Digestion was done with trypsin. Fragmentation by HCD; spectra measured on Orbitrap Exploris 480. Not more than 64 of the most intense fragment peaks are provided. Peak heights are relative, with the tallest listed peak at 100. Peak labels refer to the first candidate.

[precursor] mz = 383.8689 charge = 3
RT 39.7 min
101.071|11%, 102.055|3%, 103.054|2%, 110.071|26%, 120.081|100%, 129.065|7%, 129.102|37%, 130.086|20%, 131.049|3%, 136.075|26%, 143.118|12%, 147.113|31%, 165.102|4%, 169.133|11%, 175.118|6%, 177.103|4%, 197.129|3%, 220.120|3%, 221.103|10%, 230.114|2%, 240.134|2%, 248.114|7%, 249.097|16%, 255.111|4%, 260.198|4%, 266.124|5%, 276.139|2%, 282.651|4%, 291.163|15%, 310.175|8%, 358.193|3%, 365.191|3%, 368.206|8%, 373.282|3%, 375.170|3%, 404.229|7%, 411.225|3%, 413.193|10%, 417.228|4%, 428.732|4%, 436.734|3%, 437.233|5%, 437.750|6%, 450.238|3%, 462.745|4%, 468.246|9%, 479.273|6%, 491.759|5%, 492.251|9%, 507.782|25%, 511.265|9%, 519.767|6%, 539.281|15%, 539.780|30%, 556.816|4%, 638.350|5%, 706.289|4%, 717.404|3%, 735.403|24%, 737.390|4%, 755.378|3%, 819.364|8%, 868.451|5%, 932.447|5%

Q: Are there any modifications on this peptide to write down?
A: Yes, the peptide has oxidation on M3.

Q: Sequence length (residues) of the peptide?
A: Residues: 10.

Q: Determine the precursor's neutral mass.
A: Taking the proton mass 1.00728 off the m/z and then multiplying by 3 gives 1148.585 Da.

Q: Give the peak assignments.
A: 101.07 = a2, 102.06 = E immonium, 129.07 = b2, 129.10 = y1-H2O, 130.09 = y1-NH3, 147.11 = y1, 260.20 = y2, 373.28 = y3, 437.75 = y7^2, 479.27 = y8-CH4SO^2, 507.78 = y9-CH4SO^2, 511.27 = y8^2, 539.78 = y9^2

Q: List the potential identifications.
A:
1. AGM(ox)TREDLLK: secure, 99%
Likely interfering peptide: FQHPVAGTYK (3+), giving 310.18 = y2, 411.23 = y3, 413.19 = b3, 468.25 = y4, 539.28 = y5, 638.35 = y6, 735.40 = y7